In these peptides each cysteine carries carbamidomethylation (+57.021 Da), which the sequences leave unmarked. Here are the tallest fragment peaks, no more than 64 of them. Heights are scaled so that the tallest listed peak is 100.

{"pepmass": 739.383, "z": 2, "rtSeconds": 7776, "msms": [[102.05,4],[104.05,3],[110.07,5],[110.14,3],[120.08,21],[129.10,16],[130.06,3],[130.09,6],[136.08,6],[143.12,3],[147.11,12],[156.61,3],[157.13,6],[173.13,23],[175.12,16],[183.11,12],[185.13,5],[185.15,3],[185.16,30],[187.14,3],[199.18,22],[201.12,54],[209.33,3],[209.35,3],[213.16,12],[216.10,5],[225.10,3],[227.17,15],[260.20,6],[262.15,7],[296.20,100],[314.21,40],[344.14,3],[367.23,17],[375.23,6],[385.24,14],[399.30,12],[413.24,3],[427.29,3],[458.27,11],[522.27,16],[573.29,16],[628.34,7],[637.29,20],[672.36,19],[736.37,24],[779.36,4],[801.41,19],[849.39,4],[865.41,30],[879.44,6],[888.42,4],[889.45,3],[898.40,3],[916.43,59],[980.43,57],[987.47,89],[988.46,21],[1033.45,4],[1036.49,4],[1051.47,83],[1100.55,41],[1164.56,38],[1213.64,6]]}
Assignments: 102.05 Imm-E, 104.05 Imm-M, 157.13 int(LA-CO), 173.13 a2, 175.12 y1, 183.11 b2-H2O, 185.13 int(LA), 199.18 int(LL-CO), 201.12 b2, 227.17 int(LL), 262.15 y2, 296.20 b3-H2O, 314.21 b3, 344.14 int(DEV), 375.23 y3, 385.24 int(SLLA), 399.30 a4, 413.24 int(LLAD), 427.29 b4, 458.27 y4-CH4SO, 522.27 y4, 573.29 y5-CH4SO, 637.29 y5, 672.36 y6-CH4SO, 736.37 y6, 801.41 y7-CH4SO, 865.41 y7, 916.43 y8-CH4SO, 980.43 y8, 987.47 y9-CH4SO, 1033.45 y9-H2O, 1051.47 y9, 1100.55 y10-CH4SO, 1164.56 y10, 1213.64 y11-CH4SO
Peptide: LSLLADEVDM(+15.99)LSR
Confidence in the match: very strong
Theoretical neutral mass: 1476.7494 Da | Share of listed intensity explained: 80% | Bond coverage: 11 of 12 | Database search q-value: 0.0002

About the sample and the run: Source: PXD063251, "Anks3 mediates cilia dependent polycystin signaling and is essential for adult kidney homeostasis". Organism(s): Mus musculus. Sample conditions: strain: Pkd1 flox/flox; Pax8rtTA; TetOCre; material: primary kidney cell culture; extract: anti-Anks3 immunoprecipitate, 75 kDa gel band. Digestion of the proteins employed trypsin. The experiment used Q Exactive Plus as its mass spectrometer.